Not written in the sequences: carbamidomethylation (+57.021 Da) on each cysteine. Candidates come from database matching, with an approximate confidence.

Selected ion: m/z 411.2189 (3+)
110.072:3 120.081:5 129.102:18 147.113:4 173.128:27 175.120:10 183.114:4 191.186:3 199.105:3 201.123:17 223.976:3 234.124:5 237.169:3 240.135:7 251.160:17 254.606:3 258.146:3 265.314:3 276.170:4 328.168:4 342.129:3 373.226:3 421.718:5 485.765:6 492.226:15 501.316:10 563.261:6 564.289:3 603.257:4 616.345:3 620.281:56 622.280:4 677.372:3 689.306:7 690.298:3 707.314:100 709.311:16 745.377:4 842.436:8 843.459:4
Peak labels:
Imm-F	120.08
y1-H2O	129.10
y1	147.11
a2	234.12
y4²⁺	251.16
y7²⁺	421.72
y8²⁺	485.77
y4	501.32
y5	616.35
y6	745.38
y7	842.44
Candidate: NFKPEDPTRK, probability 0.99
PTMs: none
Formula: C54H86N16O17
Error: -0.7 ppm
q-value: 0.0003
Observed mass: 1230.635 Da
Order not shown by the fragments: N1-F2, P7-R9

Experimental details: Species in the dataset: Homo sapiens and Mus musculus. The study asks what sacsin, the protein lost in the neurodegenerative ataxia ARSACS, does in neurons. Endogenous sacsin was immunoprecipitated from SH-SY5Y cells differentiated into neurons, with SACS knockout cells as the negative control, to find its interactors. Label-free proteomics compared cerebella of 5-month-old Sacs knockout and wild-type mice (3 each, each injected twice). The sample: strain: C57BL/6; material: cerebellum; genotype: wild type; extract: whole tissue lysate (8 M urea); method: Orbitrap Exploris 480. enzyme=trypsin. Fragmentation mode: HCD.